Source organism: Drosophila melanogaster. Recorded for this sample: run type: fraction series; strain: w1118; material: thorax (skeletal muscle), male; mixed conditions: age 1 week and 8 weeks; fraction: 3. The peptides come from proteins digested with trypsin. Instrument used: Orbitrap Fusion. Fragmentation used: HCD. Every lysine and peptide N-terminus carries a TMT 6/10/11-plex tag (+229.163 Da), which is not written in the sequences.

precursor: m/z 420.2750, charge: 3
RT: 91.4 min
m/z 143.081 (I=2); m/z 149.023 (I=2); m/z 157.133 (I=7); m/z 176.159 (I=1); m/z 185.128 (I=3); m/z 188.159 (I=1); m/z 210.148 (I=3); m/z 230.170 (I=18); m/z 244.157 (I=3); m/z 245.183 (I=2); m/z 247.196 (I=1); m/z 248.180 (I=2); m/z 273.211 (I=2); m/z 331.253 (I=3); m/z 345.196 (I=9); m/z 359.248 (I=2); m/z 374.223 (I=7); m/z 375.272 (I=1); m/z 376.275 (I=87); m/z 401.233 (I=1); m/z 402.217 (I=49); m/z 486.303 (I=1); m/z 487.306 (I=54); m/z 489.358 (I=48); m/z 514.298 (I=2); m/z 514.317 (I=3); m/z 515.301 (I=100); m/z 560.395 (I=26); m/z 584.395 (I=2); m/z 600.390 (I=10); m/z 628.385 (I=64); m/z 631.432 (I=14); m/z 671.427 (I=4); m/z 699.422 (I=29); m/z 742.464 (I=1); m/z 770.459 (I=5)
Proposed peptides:
1. DGILAALK [secure, 99%]
Backbone bonds with an ion: 7 of 7
Ions assigned:
m/z 143.081 (I=2) (int AA); m/z 149.023 (I=2) (?); m/z 157.133 (I=7) (int LA-CO); m/z 176.159 (I=1) (?); m/z 185.128 (I=3) (int LA); m/z 188.159 (I=1) (?); m/z 210.148 (I=3) (?); m/z 230.170 (I=18) (intact tag); m/z 244.157 (I=3) (?); m/z 245.183 (I=2) (y_2++); m/z 247.196 (I=1) (?); m/z 248.180 (I=2) (?); m/z 273.211 (I=2) (?); m/z 331.253 (I=3) (?); m/z 345.196 (I=9) (b_1); m/z 359.248 (I=2) (y_1-NH3); m/z 374.223 (I=7) (a_2); m/z 375.272 (I=1) (?); m/z 376.275 (I=87) (y_1); m/z 401.233 (I=1) (?); m/z 402.217 (I=49) (b_2); m/z 486.303 (I=1) (?); m/z 487.306 (I=54) (a_3); m/z 489.358 (I=48) (y_2); m/z 514.298 (I=2) (?); m/z 514.317 (I=3) (?); m/z 515.301 (I=100) (b_3); m/z 560.395 (I=26) (y_3); m/z 584.395 (I=2) (?); m/z 600.390 (I=10) (a_4); m/z 628.385 (I=64) (b_4); m/z 631.432 (I=14) (y_4); m/z 671.427 (I=4) (a_5); m/z 699.422 (I=29) (b_5); m/z 742.464 (I=1) (a_6); m/z 770.459 (I=5) (b_6)